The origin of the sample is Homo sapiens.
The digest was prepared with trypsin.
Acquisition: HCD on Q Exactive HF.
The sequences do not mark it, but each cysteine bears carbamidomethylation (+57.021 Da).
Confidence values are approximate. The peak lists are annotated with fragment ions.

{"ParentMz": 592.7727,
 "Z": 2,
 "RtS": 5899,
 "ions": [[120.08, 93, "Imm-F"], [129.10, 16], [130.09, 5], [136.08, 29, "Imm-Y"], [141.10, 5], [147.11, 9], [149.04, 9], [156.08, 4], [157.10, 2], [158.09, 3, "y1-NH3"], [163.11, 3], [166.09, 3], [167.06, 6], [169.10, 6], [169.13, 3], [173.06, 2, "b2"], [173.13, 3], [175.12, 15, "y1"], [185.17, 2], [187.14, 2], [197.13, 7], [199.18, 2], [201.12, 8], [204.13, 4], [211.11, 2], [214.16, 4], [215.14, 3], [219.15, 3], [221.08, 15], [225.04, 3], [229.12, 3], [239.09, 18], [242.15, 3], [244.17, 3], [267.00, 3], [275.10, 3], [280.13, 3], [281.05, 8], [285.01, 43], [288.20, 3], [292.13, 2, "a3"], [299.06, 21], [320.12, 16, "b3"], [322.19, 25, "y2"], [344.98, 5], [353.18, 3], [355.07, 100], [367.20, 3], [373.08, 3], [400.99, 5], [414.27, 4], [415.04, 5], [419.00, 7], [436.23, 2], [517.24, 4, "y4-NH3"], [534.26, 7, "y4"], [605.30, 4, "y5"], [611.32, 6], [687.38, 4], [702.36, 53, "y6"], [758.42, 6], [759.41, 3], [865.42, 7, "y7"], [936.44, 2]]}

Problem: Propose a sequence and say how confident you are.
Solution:
* DGFYPAPDFR [very high]

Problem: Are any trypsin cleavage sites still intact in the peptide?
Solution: No.

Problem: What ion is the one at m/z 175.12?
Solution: Peak m/z 175.12 -> y1: the last residue (R), charge 1+.

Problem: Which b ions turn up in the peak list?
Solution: b2 and b3.

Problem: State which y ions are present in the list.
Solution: y1, y2, y4, y5, y6 and y7.